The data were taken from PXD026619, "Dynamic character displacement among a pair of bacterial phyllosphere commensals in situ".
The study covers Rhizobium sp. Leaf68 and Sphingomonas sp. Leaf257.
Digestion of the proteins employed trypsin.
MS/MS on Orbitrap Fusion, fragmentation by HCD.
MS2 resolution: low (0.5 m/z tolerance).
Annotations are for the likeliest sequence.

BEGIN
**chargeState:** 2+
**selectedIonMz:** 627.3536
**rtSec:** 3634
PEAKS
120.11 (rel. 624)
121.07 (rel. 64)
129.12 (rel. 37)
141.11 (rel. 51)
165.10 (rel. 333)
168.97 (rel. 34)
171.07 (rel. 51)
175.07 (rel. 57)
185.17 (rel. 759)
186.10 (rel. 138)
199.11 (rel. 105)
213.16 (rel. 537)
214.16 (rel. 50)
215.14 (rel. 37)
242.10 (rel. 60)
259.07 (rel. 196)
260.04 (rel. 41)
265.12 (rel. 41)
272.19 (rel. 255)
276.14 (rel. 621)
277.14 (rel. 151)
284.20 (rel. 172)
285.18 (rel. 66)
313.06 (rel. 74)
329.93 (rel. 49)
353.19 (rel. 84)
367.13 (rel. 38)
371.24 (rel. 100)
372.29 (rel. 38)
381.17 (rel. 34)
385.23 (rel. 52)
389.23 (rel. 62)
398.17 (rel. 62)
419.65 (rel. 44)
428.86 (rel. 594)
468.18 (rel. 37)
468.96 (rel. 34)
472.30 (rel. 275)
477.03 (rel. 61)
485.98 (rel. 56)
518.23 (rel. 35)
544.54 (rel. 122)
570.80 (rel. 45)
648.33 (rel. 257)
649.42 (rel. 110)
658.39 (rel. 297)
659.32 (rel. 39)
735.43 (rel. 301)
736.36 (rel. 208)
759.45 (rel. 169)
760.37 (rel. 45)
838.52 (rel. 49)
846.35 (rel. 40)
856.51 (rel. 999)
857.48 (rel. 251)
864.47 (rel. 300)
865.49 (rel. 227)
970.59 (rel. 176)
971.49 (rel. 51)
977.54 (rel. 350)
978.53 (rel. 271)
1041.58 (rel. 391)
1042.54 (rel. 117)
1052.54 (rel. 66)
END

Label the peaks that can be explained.
175.07,y1
185.17,a2
213.16,b2
272.19,y2
284.20,b3
329.93,y5 2+
353.19,y3-H2O
371.24,y3
381.17,b4-NH3
398.17,b4
428.86,y7 2+
472.30,y4
485.98,y8 2+
570.80,y10 2+
658.39,y5
659.32,y5 M+1
759.45,y6
760.37,y6 M+1
838.52,y7-H2O
856.51,y7
857.48,y7 M+1
970.59,y8
971.49,y8 M+1
1041.58,y9
1042.54,y9 M+1

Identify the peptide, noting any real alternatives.
LVANPTWTVPR, 0.99

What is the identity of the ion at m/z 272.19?
The m/z 272.19 peak is y2, meaning the last 2 residues (PR), charge 1+.

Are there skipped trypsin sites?
No missed sites.

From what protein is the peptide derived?
L,D-transpeptidase family protein (N4G62_00290, A0ABU5LKL5, Sphingomonas sanguinis), residues 298 to 308.

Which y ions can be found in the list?
y1, y2, y3, y4, y5, y6, y7, y8, y9 and y10.